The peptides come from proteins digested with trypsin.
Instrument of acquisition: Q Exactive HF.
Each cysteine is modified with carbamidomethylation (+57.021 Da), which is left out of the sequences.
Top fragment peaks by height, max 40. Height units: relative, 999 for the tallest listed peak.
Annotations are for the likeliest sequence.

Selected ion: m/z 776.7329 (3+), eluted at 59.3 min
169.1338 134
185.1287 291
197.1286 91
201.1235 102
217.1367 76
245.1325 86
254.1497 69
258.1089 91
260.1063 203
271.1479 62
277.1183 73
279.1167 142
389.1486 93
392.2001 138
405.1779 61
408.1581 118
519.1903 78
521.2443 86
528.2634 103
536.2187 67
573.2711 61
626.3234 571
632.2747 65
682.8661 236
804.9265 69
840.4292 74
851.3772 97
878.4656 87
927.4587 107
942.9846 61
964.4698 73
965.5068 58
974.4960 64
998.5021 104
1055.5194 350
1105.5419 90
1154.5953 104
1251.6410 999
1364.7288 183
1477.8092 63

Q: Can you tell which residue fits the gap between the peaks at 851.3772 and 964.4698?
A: Observed difference: 113.0926. Matching residue: leucine or isoleucine (L/I). Residue mass: 113.0841.

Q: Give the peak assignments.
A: 169.1338 [int(PV-CO)] | 185.1287 [b_2] | 197.1286 [int(PV)] | 217.1367 [int(MI-CO)] | 245.1325 [int(MI)] | 254.1497 [int(PVG)] | 258.1089 [int(QE)] | 260.1063 [int(MQ)] | 277.1183 [int(EF)] | 279.1167 [int(FM)] | 389.1486 [int(MQE)] | 392.2001 [int(FMI)] | 405.1779 [int(QEF)] | 408.1581 [int(EFM)] | 521.2443 [int(EFMI)] | 528.2634 [y_10++] | 536.2187 [int(MQEF)] | 573.2711 [b_5] | 626.3234 [y_12++] | 682.8661 [y_13++] | 804.9265 [y_15++] | 840.4292 [y_7] | 851.3772 [b_7] | 878.4656 [y_16++] | 927.4587 [y_8] | 942.9846 [y_17++] | 964.4698 [b_8] | 998.5021 [y_9] | 1055.5194 [y_10] | 1154.5953 [y_11] | 1251.6410 [y_12] | 1364.7288 [y_13] | 1477.8092 [y_14]

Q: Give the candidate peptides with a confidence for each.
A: LAMQEFMILPVGASSFKEAMK
Certainty: 98%

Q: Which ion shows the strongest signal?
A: The peak at m/z 1251.6410 is the ion y_12, which here means the last 12 residues (PVGASSFKEAMK), charge 1+.

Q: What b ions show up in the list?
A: b2, b5, b7 and b8.

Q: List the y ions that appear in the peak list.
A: y7, y8, y9, y10, y11, y12, y13, y14, y15, y16 and y17.

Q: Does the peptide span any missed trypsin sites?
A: Missed cleavages: 1; C-terminal to K17.